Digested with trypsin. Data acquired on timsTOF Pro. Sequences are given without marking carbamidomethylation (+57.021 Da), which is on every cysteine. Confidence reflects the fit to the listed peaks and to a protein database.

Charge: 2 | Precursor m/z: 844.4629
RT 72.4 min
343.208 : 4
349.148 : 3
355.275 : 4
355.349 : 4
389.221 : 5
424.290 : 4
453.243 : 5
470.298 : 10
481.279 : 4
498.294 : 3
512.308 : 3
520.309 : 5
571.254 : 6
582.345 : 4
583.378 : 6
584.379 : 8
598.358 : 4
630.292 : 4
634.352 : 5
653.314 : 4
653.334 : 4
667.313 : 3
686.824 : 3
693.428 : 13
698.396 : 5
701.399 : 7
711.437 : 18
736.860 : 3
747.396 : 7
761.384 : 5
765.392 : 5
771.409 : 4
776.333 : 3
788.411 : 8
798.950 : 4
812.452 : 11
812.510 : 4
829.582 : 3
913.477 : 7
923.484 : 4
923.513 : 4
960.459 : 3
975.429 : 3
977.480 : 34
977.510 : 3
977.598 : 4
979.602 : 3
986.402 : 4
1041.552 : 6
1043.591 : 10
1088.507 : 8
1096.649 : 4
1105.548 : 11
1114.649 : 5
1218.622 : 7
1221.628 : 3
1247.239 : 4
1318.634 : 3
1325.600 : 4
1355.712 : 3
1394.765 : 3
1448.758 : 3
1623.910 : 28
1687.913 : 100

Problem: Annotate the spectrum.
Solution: {"y4": 520.309, "y5": 634.352, "y6": 765.392, "y8": 977.480, "y9": 1105.548, "y10": 1218.622, "b3": 355.275, "b4": 470.298, "b5": 583.378, "b6": 711.437, "b8": 923.513, "b12": 1394.765, "b13(2+)": 771.409, "y3-H2O": 389.221, "y6-CH4SO": 701.399, "y8-CH4SO": 913.477, "y8-NH3": 960.459, "y9-NH3": 1088.507, "b6-H2O": 693.428, "prec-CH4SO(2+)": 812.452, "prec": 1687.913, "internal PDMNL": 571.254}

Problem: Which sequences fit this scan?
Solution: IKLDIQPDMNLLM[+15.9949]K
ID confidence: almost certain
Close rivals: none found

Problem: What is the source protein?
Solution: Serpin peptidase inhibitor, clade G (C1 inhibitor), member 1 (serping1, A0A8C9Z060, Sander lucioperca), residues 488 to 501.

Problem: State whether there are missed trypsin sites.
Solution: 1 skipped, after K2.

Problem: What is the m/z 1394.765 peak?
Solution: m/z 1394.765 is assigned as b12, that is, the first 12 residues (IKLDIQPDMNLL), charge 1+.

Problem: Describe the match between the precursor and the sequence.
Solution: The calculated m/z comes out at 844.4597, for an error of +3.8 ppm.